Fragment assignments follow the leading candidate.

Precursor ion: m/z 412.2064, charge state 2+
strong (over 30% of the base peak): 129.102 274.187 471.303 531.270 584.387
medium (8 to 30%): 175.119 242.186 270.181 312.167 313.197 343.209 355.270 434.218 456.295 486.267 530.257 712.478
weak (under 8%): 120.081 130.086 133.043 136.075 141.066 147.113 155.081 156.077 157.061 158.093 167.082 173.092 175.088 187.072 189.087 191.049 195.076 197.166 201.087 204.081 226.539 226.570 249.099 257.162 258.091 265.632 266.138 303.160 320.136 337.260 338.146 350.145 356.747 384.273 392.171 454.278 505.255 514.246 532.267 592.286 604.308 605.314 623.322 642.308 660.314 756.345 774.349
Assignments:
ion	m/z
y2	274.187
y1	175.119
y4	486.267
y5++	312.167
y5	623.322
b3	338.146
y5-H2O++	303.160
b3-H2O	320.136
a2	173.092
y5-H2O	605.314
y1-NH3	158.093
internal-HPD	350.145
y2-NH3	257.162
b2	201.087
Potential peptides:
  AEHPDVR (prob. 80%)
  something unlisted (prob. 20%)
Measured neutral mass: 822.398 Da

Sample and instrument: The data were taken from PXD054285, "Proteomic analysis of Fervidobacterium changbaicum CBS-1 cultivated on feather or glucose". Derived from Fervidobacterium changbaicum. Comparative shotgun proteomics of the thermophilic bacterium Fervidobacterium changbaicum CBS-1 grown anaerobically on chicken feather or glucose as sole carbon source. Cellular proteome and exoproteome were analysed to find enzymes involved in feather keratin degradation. Sample details: strain: CBS-1; genome: CP026721. The protease here was trypsin. Measured on Orbitrap Exploris 480.